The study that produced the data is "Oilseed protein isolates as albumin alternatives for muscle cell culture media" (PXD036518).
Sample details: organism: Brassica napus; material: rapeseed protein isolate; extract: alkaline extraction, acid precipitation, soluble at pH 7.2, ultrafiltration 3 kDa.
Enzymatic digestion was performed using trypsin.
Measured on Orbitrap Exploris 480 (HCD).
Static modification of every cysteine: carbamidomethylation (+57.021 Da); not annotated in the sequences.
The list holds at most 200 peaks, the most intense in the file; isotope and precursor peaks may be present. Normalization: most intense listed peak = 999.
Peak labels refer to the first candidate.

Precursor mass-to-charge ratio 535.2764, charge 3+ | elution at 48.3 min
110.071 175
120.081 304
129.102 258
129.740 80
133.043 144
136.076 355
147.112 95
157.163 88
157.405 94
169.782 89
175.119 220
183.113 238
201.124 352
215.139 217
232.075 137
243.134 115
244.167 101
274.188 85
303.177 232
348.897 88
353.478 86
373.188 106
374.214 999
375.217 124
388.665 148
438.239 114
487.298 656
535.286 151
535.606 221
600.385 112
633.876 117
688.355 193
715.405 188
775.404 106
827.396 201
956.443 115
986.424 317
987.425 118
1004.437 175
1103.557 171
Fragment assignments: y1 +R at 175.119, y3 +AG at 303.177, y4 +A at 374.214, y5 +I at 487.298, y6 +L at 600.385, y7 +D at 715.405, y10 +DLC at 1103.557, y13²⁺ +SGK at 688.355, b9 at 1004.437, b9-H2O at 986.424, a2 at 201.124, immonium C(cam) at 133.043, y4 isotope at 375.217, b9-H2O isotope at 987.425
Proposed sequence: EVSGKDLCDLIAAGR
Certainty: very high
Modifications: only the fixed ones
Formula: C66H114N20O24S
Calculated monoisotopic mass: 1602.8036 Da
Error: +2.4 ppm
Intensity explained: 51%
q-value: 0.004
Observed mass: 1602.807 Da